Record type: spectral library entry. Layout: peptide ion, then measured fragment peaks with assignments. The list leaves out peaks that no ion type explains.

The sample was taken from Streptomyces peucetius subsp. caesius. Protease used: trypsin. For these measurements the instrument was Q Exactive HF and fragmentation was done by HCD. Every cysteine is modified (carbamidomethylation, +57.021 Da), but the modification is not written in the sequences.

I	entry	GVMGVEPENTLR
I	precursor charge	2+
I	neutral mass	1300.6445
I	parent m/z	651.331
#m/z, интенсивность, отнесение
104.053, 417, Imm-M
129.102, 898, a2
157.097, 204, b2
175.119, 336, y1
189.070, 213, internal MG
286.141, 66, internal GVE
288.138, 202, b3
317.165, 103, a4
345.159, 130, b4
365.201, 119, y6++
503.290, 110, y4
642.816, 67, p-NH3++
729.389, 999, y6
858.435, 535, y7
957.497, 145, y8
1014.526, 504, y9
1145.552, 83, y10
How sure: high, 99%

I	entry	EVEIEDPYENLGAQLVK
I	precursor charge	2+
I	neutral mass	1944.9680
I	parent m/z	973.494
#m/z, интенсивность, отнесение
136.076, 88, Imm-Y
147.113, 122, y1
201.123, 513, a2
211.108, 465, b2-H2O
215.139, 210, internal EI-CO
225.123, 170, internal EI-H2O
227.068, 46, internal ED-H2O
229.119, 444, b2
233.129, 121, internal PY-CO
242.150, 37, internal QL
243.134, 296, internal EI
245.077, 135, internal ED
246.182, 90, y2
257.124, 54, internal GAQ
261.122, 51, internal PY
340.150, 408, b3-H2O
358.161, 800, b3
359.267, 102, y3
370.207, 57, internal LGAQ
390.167, 116, internal PYE
443.252, 46, a4
453.236, 73, b4-H2O
470.298, 63, y4-NH3
471.245, 92, b4
487.325, 89, y4
504.209, 114, internal PYEN
558.360, 68, y5
600.280, 51, b5
615.384, 339, y6
617.290, 47, internal PYENL
728.468, 146, y7
842.515, 255, y8
971.564, 159, y9
1134.614, 97, y10
1214.630, 56, y11-NH3
1231.670, 999, y11
1346.700, 330, y12
1457.738, 46, y13-H2O
1458.704, 66, y13-NH3
1475.730, 279, y13
1588.809, 74, y14
How sure: high, 99%